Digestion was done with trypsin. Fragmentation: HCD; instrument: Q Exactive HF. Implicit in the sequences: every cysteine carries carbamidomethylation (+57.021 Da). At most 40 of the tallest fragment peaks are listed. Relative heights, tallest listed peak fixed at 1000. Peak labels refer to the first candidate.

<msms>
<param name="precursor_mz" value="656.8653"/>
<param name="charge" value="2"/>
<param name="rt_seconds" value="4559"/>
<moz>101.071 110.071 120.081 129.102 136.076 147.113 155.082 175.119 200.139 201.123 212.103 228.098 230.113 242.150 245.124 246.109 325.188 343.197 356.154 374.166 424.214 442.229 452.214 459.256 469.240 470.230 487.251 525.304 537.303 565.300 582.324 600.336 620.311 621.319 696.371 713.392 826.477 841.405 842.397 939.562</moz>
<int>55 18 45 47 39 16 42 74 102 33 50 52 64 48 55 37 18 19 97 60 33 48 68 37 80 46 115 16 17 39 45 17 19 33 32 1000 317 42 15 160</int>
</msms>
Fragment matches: 713.392 -> y_6, 826.477 -> y_7, 939.562 -> y_8, 487.251 -> b_5, 356.154 -> b_4-H2O, 469.240 -> b_5-H2O, 175.119 -> y_1, 230.113 -> internal TQ, 374.166 -> b_4, 101.071 -> imm(Q), 228.098 -> b_3-H2O, 212.103 -> internal TQ-H2O, 242.150 -> internal QL, 442.229 -> internal AEQI, 582.324 -> b_6-H2O, 246.109 -> b_3, 459.256 -> a_5, 696.371 -> y_6-NH3, 343.197 -> internal TQL, 325.188 -> internal TQL-H2O, 600.336 -> b_6, 525.304 -> y_9-H2O++
Peptide matches:
  SGTQLLPAEQIR: 0.90
Modified residues: none; Theoretical neutral mass: 1311.7147 Da; Bond coverage: 5 of 11; Precursor neutral mass: 1311.716 Da; Stretches of unproven order: S1-T3, P7-I11